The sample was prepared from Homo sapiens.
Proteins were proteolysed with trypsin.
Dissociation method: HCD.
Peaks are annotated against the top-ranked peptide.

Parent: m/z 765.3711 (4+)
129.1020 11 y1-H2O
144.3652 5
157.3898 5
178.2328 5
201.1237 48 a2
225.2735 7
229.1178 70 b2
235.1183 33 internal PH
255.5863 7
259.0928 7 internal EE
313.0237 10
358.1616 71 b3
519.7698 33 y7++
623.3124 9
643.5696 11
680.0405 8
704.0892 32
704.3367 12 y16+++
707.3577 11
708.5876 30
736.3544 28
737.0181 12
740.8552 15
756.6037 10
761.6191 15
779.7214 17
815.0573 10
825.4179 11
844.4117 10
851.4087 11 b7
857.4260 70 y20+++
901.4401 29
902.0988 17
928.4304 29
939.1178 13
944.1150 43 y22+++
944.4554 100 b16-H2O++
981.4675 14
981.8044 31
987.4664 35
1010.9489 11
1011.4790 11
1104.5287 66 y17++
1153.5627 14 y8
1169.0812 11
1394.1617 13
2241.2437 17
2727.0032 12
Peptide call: VEEMPHKPQKDEDLTQDYEEWKRK
Est. probability: 90%
Mods: none; Theoretical neutral mass: 3057.4502 Da; Error: +1.7 ppm; Intensity explained: 53%; Cleavages seen: 7 of 23; Protein: Origin recognition complex subunit 6 (ORC6, Q9Y5N6); Protein positions: 215-238